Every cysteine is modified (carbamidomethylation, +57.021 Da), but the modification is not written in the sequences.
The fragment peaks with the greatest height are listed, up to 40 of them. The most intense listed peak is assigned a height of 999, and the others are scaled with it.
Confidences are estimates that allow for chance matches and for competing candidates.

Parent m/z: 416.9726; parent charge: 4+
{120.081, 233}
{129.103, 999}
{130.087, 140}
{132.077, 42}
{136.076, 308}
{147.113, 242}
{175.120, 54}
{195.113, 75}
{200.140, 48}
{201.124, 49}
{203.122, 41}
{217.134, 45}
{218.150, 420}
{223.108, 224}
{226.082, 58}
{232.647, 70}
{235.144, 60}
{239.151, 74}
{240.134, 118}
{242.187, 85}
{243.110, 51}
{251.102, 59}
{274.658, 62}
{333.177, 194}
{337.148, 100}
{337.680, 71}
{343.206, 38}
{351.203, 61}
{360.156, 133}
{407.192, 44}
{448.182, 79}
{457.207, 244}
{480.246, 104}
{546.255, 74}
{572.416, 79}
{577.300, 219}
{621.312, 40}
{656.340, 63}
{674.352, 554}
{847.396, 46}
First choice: LKSYENQKPPFDAK
Certainty: 99%
Monoisotopic mass: 1663.8570 Da | Matched intensity: 79% | Backbone bonds with an ion: 7 of 13 | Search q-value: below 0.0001 | Source protein: NADPH--cytochrome P450 reductase (Por, P37040) | Residues the ladder does not order: L1-K2, S3-K8
Assignments: y(1)-H2O+ 129.103; y(6)+ 674.352; y(2)+ 218.150; imm(Y) 136.076; internal PPFD 457.207; y(1)+ 147.113; imm(F) 120.081; internal SY-CO 223.108; y(5)+ 577.300; y(3)+ 333.177; y(1)-NH3+ 130.087; internal PFD 360.156; y(4)+ 480.246; b(2)+ 242.187; internal PP 195.113; y(6)++ 337.680; y(6)-H2O+ 656.340; internal SY 251.102; internal NQ 243.110; y(2)-NH3+ 201.124; y(2)-H2O+ 200.140

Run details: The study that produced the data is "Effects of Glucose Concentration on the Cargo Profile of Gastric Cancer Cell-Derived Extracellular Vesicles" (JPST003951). Organism(s): Mus musculus. Experimental condition: strain: GAN-KP gastric cancer cells; material: extracellular vesicles from conditioned medium. Protease: trypsin. The data come from Q Exactive.